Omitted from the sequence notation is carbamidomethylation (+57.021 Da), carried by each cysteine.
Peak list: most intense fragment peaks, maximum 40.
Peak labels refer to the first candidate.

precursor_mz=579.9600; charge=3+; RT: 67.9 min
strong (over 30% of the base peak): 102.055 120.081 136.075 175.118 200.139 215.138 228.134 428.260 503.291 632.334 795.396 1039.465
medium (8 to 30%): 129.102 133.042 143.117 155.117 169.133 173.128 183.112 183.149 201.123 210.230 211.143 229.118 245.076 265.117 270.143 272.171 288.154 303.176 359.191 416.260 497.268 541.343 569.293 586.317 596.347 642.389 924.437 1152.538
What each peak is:
ion	m/z
Imm-E	102.055
Imm-Y	136.075
internal IS-CO	173.128
y1+	175.118
internal IS-H2O	183.112
a2+	200.139
internal IS	201.123
b2+	228.134
internal LD	229.118
internal DE	245.076
internal ISS-H2O	270.143
internal ISS	288.154
y2+	303.176
internal SSLA	359.191
y3+	416.260
b5-H2O+	497.268
y4+	503.291
b6-NH3+	569.293
b6+	586.317
y5+	632.334
y6+	795.396
y7+	924.437
y8+	1039.465
y9+	1152.538
Sequence: NISSLALDEYESLQR [0.99]
Formula: C74H120N20O28 | Precursor mass error: +0.0 ppm | Intensity explained: 69% | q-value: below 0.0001 | Neutral mass: 1736.858 Da | Residues whose order the peaks leave open: N1-I2, S3-A6

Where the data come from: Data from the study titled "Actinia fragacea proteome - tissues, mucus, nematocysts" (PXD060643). Origin (species): Actinia fragacea. Sample details: material: nematocysts; extract: SDT buffer protein extract, trypsin digest. Peptides were produced with trypsin as the protease. Measured on Q Exactive HF.